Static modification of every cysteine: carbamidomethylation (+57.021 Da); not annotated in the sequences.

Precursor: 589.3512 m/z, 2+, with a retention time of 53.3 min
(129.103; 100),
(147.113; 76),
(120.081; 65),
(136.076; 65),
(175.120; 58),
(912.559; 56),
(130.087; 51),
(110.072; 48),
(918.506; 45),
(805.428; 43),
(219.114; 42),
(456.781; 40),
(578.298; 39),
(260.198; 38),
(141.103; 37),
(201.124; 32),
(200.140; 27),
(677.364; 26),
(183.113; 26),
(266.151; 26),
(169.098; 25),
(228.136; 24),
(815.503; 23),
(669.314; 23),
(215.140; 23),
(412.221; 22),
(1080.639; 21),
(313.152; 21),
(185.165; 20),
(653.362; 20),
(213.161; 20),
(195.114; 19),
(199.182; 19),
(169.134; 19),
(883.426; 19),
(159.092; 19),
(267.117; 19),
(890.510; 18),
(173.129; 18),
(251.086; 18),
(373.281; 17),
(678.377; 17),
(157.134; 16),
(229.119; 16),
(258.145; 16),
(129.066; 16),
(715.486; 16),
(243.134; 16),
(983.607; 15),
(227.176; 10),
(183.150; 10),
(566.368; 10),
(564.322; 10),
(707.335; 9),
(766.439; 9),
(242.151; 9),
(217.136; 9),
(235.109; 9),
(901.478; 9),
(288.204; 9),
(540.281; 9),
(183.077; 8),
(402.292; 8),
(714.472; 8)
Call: PPAPSQVQLIK (confident)
Chemical formula: C54H92N14O15
Calculated mass: 1176.6867 Da
Intensity explained: 44%
Bonds covered: 9 of 10
Species: Homo sapiens
Neutral mass: 1176.688 Da
Order taken from the database: S5-Q6
Fragment matches: 147.113 -> y1; 260.198 -> y2; 373.281 -> y3; 815.503 -> y7; 912.559 -> y8; 456.781 -> y8(2+); 1080.639 -> y10; 195.114 -> b2; 266.151 -> b3; 578.298 -> b6; 677.364 -> b7; 805.428 -> b8; 918.506 -> b9; 129.103 -> y1-H2O; 130.087 -> y1-NH3; 901.478 -> b9-NH3; 890.510 -> a9; 313.152 -> PSQ internal; 412.221 -> PSQV internal; 540.281 -> PSQVQ internal; 653.362 -> PSQVQL internal

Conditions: The sample under study is from Homo sapiens. Cleavage enzyme: trypsin. The method of fragmentation was HCD.